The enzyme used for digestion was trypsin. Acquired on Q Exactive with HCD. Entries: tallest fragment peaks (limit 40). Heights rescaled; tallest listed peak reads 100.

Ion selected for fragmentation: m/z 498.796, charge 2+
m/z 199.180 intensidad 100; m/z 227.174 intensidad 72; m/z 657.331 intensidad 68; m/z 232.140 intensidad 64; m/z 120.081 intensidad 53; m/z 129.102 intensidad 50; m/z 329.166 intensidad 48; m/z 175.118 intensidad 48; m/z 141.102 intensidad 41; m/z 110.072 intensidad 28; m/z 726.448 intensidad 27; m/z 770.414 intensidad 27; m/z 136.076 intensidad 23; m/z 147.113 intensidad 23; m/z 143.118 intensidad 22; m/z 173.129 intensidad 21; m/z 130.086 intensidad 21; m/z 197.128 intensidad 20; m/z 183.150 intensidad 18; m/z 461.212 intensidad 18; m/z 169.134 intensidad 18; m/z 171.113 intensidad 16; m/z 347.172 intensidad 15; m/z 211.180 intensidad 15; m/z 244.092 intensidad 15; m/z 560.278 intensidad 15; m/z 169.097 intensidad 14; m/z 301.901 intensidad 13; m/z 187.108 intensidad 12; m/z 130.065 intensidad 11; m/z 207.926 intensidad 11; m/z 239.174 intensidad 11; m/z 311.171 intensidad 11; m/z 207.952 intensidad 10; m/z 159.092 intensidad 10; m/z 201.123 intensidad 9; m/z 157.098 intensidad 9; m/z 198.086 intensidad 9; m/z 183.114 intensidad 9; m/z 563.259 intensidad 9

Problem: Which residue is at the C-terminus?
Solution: R, arginine.

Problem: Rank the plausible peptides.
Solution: IILPVNDGR, probability 0.99

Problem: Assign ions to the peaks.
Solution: 169.134 = int. PV-CO; 175.118 = y1; 197.128 = int. PV; 199.180 = a2; 227.174 = b2; 232.140 = y2; 311.171 = int. PVN; 329.166 = y6^2; 461.212 = y4; 560.278 = y5; 657.331 = y6; 770.414 = y7